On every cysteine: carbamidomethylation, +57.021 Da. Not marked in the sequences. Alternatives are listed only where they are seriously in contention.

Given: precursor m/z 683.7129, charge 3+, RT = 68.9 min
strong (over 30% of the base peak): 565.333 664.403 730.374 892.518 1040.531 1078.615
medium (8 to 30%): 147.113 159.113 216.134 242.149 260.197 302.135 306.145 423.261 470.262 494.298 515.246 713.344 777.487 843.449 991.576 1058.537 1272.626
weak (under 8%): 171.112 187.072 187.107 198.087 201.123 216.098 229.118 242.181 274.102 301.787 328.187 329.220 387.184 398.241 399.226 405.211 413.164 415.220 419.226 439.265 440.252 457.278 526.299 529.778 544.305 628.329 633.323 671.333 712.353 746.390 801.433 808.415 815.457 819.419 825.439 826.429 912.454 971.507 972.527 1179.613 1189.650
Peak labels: y1 at 147.11, y2 at 260.20, y3 at 423.26, y4 at 494.30, y5 at 565.33, y6 at 664.40, y7 at 777.49, y8 at 892.52, y9 at 991.58, y10 at 1078.62, b2 at 216.13, b3 at 329.22, b4 at 457.28, b5 at 544.31, b7 at 730.37, b8 at 843.45, b9 at 971.51, b10++ at 529.78, y11-NH3 at 1189.65, b4-H2O at 439.27, b4-NH3 at 440.25, b5-H2O at 526.30, b7-NH3 at 713.34, b8-H2O at 825.44, b8-NH3 at 826.43, b10-H2O at 1040.53, a8 at 815.46, internal SV-CO at 159.11, internal VA at 171.11, internal GE at 187.07, internal SV at 187.11, internal QS-H2O at 198.09, internal DL-CO at 201.12, internal QS at 216.10, internal DL at 229.12, internal LQ at 242.15, internal SGE at 274.10, internal SVD at 302.14, internal AAY at 306.15, internal VDL at 328.19, internal DLVA at 399.23, internal VAAY at 405.21, internal SVDL at 415.22, internal AAYL at 419.23
Candidates:
- SKLQSGELQSVDLVAAYLK (99%)
Calculated monoisotopic mass: 2048.1154 Da | Precursor mass error: +0.7 ppm | Matched intensity: 87% | Bonds covered: 16 of 18 | Species: Sordaria macrospora | Precursor neutral mass: 2048.117 Da | Residues the ladder does not order: S1-K2, G6-E7

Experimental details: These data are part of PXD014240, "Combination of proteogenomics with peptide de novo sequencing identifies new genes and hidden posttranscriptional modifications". The sample comes from Sordaria macrospora. Experimental condition: strain: R19027 (wild type); genotype: wild type; genome: PRJNA391581; material: mycelium; time: 7 days; medium: BMM liquid medium; method: trypsin digestion, pH 8. The proteins underwent trypsin digestion.